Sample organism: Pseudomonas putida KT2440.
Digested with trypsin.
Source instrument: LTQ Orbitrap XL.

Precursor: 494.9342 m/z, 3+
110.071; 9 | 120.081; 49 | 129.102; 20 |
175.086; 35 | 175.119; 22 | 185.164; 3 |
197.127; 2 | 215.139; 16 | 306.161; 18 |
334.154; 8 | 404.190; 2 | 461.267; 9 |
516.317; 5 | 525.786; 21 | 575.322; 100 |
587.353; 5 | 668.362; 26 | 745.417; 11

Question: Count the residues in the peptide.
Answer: 11 residues.

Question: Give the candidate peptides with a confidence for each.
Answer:
1) FWVESEKRFVR | almost certain

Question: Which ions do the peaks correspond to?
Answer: 175.119 y1 +R, 461.267 y7++, 525.786 y8++ +E, 575.322 y9++ +V, 668.362 y10++ +W, 334.154 b2 +FW, 306.161 a2, 120.081 F immonium

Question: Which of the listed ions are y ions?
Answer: y1, y7, y8, y9 and y10.

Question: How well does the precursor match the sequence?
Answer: We calculate m/z 494.9333, so the error is +1.9 ppm.

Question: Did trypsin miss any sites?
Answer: 2: after K7 and R8.